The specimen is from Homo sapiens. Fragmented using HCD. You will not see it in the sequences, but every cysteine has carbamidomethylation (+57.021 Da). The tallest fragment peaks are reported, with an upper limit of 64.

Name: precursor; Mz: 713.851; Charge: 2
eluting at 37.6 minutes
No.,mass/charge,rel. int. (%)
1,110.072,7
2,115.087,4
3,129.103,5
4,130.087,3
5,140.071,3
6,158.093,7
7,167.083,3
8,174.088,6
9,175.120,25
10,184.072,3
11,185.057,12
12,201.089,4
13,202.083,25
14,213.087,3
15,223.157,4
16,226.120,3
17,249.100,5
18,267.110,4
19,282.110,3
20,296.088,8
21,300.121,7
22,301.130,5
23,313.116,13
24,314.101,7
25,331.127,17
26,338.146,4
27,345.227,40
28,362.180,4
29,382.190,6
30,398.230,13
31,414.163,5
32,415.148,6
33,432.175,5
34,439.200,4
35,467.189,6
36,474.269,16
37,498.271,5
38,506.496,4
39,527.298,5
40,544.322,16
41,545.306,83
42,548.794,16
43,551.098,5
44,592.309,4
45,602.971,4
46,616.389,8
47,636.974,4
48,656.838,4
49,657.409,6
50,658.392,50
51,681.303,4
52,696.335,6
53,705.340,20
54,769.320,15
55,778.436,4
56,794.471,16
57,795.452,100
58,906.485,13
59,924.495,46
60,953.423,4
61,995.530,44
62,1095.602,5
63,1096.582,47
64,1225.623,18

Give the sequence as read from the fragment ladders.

For the precursor at m/z 713.851 in charge state 2+, the neutral mass is 1425.687 Da.

The y series goes from the C-terminus, and its starting value is water plus a proton (19.018):
y1 175.120: +156.102 = R
y3 345.227: +170.107 = a gap that could be A + V, or G + L/I
y4 474.269: +129.042 = perhaps E
y5 545.306: +71.037 = A
y6 658.392: +113.086 = L/I
y7 795.452: +137.060 = H
y8 924.495: +129.043 = E
y9 995.530: +71.035 = A
y10 1096.582: +101.052 = T
y11 1225.623: +129.041 = E
MH+ - last y ion: 201.07 = a gap that could be N + S

Here is the b series, read from the N-terminus and starting from a proton (1.007):
b2 202.083: +201.076 = a gap that could be N + S
b3 331.127: +129.044 = E
b4 432.175: +101.048 = T
b ion 769.320: +337.145 = an unread stretch

Sequence with mass gaps: <201.076>ETAEHLA<129.042><170.107>R. Leu and Ile weigh the same, so both are written L.

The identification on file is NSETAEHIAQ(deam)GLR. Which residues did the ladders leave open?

201.076: NS, 201.075 by calculation
129.042: Q(deam), 129.043 by calculation
170.107: GL, 170.106 by calculation
Total: 1425.685 Da calculated, 1425.687 Da from the precursor.

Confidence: 99%
Fragment ions: 110.072 [Imm-H] | 158.093 [y1-NH3] | 174.088 [a2] | 175.120 [y1] | 184.072 [b2-H2O] | 185.057 [b2-NH3] | 201.089 [int(AE)] | 202.083 [b2] | 249.100 [int(EH-H2O)] | 267.110 [int(EH)] | 313.116 [b3-H2O] | 314.101 [b3-NH3] | 331.127 [b3] | 338.146 [int(AEH)] | 345.227 [y3] | 398.230 [y7 2+] | 414.163 [b4-H2O] | 415.148 [b4-NH3] | 432.175 [b4] | 474.269 [y4] | 498.271 [y9 2+] | 545.306 [y5] | 548.794 [y10 2+] | 656.838 [y12 2+] | 658.392 [y6] | 705.340 [prec-NH3 2+] | 769.320 [b7] | 795.452 [y7] | 906.485 [y8-H2O] | 924.495 [y8] | 995.530 [y9] | 1096.582 [y10] | 1225.623 [y11]